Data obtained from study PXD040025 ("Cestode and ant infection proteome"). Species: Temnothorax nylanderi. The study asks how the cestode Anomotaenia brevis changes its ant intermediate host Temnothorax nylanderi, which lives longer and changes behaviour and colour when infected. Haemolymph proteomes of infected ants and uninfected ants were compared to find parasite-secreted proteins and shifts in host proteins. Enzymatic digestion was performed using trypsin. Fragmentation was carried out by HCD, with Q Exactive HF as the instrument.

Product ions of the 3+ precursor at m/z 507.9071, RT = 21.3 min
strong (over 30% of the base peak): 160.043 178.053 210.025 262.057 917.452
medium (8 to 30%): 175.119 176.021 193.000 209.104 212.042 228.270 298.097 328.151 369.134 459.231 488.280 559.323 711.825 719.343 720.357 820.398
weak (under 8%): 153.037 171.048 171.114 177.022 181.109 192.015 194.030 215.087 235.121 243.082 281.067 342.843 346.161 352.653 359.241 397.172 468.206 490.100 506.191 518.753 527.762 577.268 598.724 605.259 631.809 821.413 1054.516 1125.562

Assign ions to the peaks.
y1+ = 175.119, y3+ = 359.241, y4+ = 488.280, y5+ = 559.323, y6+ = 719.343, y7+ = 820.398, y8+ = 917.452, y8++ = 459.231, y9+ = 1054.516, y9++ = 527.762, y10+ = 1125.562, y11++ = 631.809, y12++ = 711.825, b3+ = 397.172, b4+ = 468.206, b5+ = 605.259, y9-H2O++ = 518.753, a5+ = 577.268, int. HAH = 346.161, int. C(+57.02)HA = 369.134

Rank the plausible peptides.
VC(+57.02)HAHPTC(+57.02)AEALR [0.99]

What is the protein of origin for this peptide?
Dihydrolipoyl dehydrogenase (LOC112461625, A0A6J1QNZ0, Temnothorax curvispinosus), residues 482 to 494; number of other genes with the same peptide: 1.

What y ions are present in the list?
y1, y3, y4, y5, y6, y7, y8, y9, y10, y11 and y12.